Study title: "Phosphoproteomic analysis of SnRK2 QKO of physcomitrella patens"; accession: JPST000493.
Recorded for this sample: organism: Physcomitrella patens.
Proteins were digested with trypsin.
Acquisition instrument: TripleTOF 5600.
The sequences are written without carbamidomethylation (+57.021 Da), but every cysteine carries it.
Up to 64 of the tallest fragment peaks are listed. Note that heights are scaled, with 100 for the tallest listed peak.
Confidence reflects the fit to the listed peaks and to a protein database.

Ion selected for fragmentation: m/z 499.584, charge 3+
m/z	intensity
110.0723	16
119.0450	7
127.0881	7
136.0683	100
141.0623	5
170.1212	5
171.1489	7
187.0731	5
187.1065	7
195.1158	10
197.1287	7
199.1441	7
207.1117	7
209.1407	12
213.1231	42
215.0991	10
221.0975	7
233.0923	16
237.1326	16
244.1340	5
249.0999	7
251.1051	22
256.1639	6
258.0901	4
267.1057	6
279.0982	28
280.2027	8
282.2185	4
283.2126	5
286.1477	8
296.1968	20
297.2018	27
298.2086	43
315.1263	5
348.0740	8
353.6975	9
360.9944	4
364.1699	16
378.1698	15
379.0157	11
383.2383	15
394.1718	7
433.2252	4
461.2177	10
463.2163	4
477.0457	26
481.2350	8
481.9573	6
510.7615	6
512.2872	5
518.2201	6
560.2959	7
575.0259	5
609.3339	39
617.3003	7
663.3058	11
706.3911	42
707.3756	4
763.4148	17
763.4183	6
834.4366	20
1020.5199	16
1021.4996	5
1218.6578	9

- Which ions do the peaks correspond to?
  y3 +HVK at 383.2383, y4 +E at 512.2872, y5 +P at 609.3339, y6 +P at 706.3911, y6(2+) at 353.6975, y7 +G at 763.4148, y8 +A at 834.4366, y10 +GE at 1020.5199, y10(2+) at 510.7615, y11(2+) +V at 560.2959, y12 +V at 1218.6578, b2 +YD at 279.0982, b3 +V at 378.1698, b6 +VGE at 663.3058, a2 at 251.1051, internal-PPEH at 461.2177, imm H at 110.0723

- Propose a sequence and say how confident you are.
  1) YDVVGEAGPPEHVK, probability 0.99

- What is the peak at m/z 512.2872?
  m/z 512.2872 represents y4, namely the last 4 residues (EHVK), charge 1+.

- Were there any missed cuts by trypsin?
  No.

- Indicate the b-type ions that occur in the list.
  b2, b3 and b6.

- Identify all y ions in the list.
  y3, y4, y5, y6, y7, y8, y10, y11 and y12.